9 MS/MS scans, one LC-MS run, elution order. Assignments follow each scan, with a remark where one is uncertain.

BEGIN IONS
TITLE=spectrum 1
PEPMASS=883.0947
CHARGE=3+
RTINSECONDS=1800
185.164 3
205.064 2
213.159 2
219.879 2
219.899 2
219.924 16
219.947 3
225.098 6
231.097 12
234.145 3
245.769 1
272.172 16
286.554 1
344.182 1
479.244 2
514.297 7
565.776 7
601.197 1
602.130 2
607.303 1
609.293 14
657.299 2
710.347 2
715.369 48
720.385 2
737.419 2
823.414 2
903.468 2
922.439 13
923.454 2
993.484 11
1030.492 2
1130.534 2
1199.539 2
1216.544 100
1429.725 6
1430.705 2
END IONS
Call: no confident match

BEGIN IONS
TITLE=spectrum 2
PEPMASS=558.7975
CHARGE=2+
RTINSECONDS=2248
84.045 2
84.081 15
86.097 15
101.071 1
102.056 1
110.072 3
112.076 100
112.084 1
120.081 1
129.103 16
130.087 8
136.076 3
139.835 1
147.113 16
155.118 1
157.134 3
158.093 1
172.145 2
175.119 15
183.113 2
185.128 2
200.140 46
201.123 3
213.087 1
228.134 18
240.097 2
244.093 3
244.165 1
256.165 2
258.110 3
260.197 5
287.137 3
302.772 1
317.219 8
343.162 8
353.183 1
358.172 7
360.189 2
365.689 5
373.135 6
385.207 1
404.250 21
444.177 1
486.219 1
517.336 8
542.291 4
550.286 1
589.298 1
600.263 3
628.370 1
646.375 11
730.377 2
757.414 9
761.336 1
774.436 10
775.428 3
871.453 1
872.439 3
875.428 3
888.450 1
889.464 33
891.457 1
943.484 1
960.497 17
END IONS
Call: K(+27.99)ADQEISGLK, 0.90
Modifications: formylation on K1; Share of listed intensity explained: 63%
Fragment annotation: y1 at 147.113; y2 at 260.197; y3 at 317.219; y4 at 404.250; y5 at 517.336; y6 at 646.375; y7 at 774.436; y8 at 889.464; y9 at 960.497; b2 at 228.134; b3 at 343.162; b5 at 600.263; y1-NH3 at 130.087; y6-H2O at 628.370; y7-NH3 at 757.414; y8-H2O at 871.453; y8-NH3 at 872.439; a1 at 129.103; a2 at 200.140; prec-NH3++ at 550.286; int IS-H2O at 183.113; int IS at 201.123; int QE-H2O at 240.097; int DQ at 244.093; int QE at 258.110; int DQE at 373.135; int DQEI at 486.219; E-H2O immonium at 84.045; K-NH3 immonium at 84.081; L/I immonium at 86.097; Q immonium at 101.071; E immonium at 102.056

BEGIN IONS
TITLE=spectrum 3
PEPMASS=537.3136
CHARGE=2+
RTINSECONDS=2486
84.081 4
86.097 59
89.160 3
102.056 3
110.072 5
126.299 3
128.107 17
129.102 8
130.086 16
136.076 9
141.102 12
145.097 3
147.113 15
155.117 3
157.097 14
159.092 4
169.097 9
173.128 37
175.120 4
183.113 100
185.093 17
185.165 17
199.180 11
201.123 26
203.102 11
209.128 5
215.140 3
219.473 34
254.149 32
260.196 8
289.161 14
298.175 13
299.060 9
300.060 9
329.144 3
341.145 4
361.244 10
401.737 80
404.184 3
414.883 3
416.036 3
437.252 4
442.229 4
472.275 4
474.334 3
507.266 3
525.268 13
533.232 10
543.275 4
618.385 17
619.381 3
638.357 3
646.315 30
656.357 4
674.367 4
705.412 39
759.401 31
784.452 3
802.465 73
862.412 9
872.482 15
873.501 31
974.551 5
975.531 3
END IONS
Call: VTAPSGSITIK, 0.99
Modifications: none; Share of listed intensity explained: 66%; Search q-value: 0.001
Fragment annotation: y1 at 147.113; y2 at 260.196; y3 at 361.244; y6 at 618.385; y7 at 705.412; y8 at 802.465; y8++ at 401.737; y9 at 873.501; y9++ at 437.252; y10 at 974.551; b2 at 201.123; y1-H2O at 129.102; y1-NH3 at 130.086; y8-H2O at 784.452; b2-H2O at 183.113; b3-H2O at 254.149; a2 at 173.128; int AP-CO at 141.102; int PS-CO at 157.097; int AP at 169.097; int PS at 185.093; int IT at 215.140; int PSGS at 329.144; int PSGSI at 442.229; int PSGSIT at 543.275; K-NH3 immonium at 84.081; L/I immonium at 86.097

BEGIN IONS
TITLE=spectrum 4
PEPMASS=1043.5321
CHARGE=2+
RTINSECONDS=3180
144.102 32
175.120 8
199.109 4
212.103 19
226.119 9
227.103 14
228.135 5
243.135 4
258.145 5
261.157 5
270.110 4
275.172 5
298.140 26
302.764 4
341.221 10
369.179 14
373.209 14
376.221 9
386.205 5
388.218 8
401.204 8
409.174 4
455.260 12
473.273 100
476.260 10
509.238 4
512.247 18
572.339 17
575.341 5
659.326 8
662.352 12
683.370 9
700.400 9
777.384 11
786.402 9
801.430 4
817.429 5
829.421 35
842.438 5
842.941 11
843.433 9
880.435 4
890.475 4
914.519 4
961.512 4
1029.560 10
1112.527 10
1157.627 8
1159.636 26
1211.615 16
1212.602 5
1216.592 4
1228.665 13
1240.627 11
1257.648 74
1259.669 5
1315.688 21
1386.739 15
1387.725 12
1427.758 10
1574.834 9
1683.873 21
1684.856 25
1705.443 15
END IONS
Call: GPDGK(+57.02)FGIPQAAIDSVNTNK, 0.30 or (+57.02)-GPDGKFGIPQAAIDSVNTNK, 0.10
Fragment annotation (first sequence): y2 at 261.157; y6 at 662.352; y7 at 777.384; y8 at 890.475; y9 at 961.512; y12 at 1257.648; y14 at 1427.758; y15 at 1574.834; b3 at 270.110; b5 at 512.247; b6 at 659.326; b8 at 829.421; y12-NH3 at 1240.627; a8 at 801.430

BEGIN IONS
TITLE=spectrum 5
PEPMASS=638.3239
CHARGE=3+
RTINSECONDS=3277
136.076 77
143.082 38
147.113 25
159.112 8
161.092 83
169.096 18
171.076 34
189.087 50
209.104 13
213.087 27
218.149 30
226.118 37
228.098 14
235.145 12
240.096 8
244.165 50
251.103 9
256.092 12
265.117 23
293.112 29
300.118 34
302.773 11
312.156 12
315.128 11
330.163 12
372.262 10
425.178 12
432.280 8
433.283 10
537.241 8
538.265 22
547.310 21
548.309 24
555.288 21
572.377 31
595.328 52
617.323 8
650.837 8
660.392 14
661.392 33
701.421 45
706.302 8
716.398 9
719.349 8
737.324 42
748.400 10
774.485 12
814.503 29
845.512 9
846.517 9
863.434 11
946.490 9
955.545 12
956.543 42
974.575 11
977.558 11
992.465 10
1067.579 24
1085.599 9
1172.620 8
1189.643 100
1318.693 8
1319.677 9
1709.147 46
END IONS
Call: TSGSVYEPDYLESLKPK, 0.99
Modifications: none; Share of listed intensity explained: 51%; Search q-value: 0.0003
Fragment annotation: y1 at 147.113; y2 at 244.165; y3 at 372.262; y5 at 572.377; y6 at 701.421; y7 at 814.503; y8 at 977.558; y10 at 1189.643; y10++ at 595.328; y11 at 1318.693; b2 at 189.087; y10-NH3 at 1172.620; y11-H2O++ at 650.837; b2-H2O at 171.076; b3-H2O at 228.098; b4-H2O at 315.128; b7-H2O at 706.302; a2 at 161.092; int PD at 213.087; int YE-CO at 265.117; int YE at 293.112; Y immonium at 136.076

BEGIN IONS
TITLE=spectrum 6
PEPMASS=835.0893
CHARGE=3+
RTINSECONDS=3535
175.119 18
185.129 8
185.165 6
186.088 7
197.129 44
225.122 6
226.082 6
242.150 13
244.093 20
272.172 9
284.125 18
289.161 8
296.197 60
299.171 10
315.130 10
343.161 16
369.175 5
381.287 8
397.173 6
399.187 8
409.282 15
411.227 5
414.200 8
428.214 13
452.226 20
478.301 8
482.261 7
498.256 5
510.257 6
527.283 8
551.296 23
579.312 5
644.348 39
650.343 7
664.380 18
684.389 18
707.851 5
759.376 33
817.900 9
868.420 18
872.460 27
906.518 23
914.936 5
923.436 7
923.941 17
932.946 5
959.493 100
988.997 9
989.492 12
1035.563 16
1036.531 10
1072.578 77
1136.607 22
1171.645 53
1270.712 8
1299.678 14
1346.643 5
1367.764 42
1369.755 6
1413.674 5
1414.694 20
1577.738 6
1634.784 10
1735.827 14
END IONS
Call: IANEVLQTGYDYTEGK(+57.02)IVYNR, 0.75
Fragment annotation: y1 at 175.119; y2 at 289.161; y3 at 452.226; y4 at 551.296; y5 at 664.380; y7 at 906.518; y8 at 1035.563; y9 at 1136.607; y10 at 1299.678; y10++ at 650.343; y11 at 1414.694; y11++ at 707.851; y13 at 1634.784; y13++ at 817.900; y14 at 1735.827; y14++ at 868.420; y16++ at 988.997; b2 at 185.129; b3 at 299.171; b4 at 428.214; b5 at 527.283; y15-H2O++ at 923.436; y15-NH3++ at 923.941; b5-NH3 at 510.257; int ANE at 315.130; int NEV at 343.161; int ANEV at 414.200; y16++ isotope at 989.492

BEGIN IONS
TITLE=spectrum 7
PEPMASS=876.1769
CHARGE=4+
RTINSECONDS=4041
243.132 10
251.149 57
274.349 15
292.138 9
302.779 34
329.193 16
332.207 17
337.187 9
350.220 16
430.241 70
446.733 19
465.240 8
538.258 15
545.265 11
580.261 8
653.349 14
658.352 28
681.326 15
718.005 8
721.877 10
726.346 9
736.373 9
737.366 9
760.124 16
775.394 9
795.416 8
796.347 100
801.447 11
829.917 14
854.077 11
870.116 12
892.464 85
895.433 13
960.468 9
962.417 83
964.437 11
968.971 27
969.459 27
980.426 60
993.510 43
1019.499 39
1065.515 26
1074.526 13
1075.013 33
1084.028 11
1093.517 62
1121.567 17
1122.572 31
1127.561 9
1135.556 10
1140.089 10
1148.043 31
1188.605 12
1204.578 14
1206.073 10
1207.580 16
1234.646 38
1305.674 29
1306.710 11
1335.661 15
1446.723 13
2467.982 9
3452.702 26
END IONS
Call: HLVDTDDPSILEQTFMDTHALQTPHLDTPGR picked at isotope +1, 0.99
Modifications: none; Share of listed intensity explained: 77%; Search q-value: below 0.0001
Fragment annotation: y3 at 329.193; y4 at 430.241; y5 at 545.265; y6 at 658.352; y7 at 795.416; y8 at 892.464; y8++ at 446.733; y9 at 993.510; y10 at 1121.567; y11 at 1234.646; y12 at 1305.674; y12++ at 653.349; y13++ at 721.877; y15++ at 829.917; y16++ at 895.433; y17++ at 968.971; y18++ at 1019.499; y20++ at 1148.043; y21++ at 1204.578; b2 at 251.149; b3 at 350.220; b4 at 465.240; b6 at 681.326; b7 at 796.347; b9 at 980.426; b10 at 1093.517; b12 at 1335.661; y17-NH3++ at 960.468; y19-H2O++ at 1074.526; y19-NH3++ at 1075.013; b3-H2O at 332.207; b9-H2O at 962.417; b10-H2O++ at 538.258; b11-H2O at 1188.605; a10 at 1065.515; int LE at 243.132; y10 isotope at 1122.572

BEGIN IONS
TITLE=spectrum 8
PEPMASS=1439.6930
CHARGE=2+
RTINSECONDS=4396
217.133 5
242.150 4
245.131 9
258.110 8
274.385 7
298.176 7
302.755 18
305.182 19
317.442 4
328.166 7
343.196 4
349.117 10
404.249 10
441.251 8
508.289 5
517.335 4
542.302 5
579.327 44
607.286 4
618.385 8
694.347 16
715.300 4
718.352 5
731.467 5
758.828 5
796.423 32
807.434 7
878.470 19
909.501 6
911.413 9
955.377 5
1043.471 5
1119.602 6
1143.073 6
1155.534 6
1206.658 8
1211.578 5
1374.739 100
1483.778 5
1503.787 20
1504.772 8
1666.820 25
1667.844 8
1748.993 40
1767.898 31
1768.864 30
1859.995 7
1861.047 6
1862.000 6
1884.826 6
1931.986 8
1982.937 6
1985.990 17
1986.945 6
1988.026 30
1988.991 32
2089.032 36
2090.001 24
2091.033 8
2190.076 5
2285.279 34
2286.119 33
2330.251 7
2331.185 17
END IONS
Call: SC(+57.02)TPFPVTGYTYEPASQLALDAYVAR picked at isotope +1, 0.99
Modifications: carbamidomethylation on C2; Share of listed intensity explained: 39%; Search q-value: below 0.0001
Fragment annotation: y4 at 508.289; y5 at 579.327; y6 at 694.347; y7 at 807.434; y8 at 878.470; y10 at 1119.602; y11 at 1206.658; y13 at 1374.739; y14 at 1503.787; y15 at 1666.820; y16 at 1767.898; y19 at 2089.032; y21++ at 1143.073; b3 at 349.117; int PVT at 298.176; int PFPV at 441.251

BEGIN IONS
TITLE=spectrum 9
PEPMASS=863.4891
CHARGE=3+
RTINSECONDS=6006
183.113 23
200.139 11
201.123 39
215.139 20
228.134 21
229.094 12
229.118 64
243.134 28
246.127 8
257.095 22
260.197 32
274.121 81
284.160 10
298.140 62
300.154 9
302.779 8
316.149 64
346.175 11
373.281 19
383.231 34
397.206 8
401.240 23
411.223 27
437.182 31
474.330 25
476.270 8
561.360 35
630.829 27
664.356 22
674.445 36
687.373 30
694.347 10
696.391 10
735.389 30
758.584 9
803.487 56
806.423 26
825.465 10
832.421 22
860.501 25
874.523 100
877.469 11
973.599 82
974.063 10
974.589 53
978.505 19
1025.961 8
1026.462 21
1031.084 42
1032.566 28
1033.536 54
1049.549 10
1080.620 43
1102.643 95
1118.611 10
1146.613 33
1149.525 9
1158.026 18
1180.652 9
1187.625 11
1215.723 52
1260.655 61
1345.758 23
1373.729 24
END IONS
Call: unknown

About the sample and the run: The sample is from Drosophila melanogaster. Sample conditions: material: flight muscle. enzyme=trypsin. Run on Q Exactive HF, fragmented with HCD.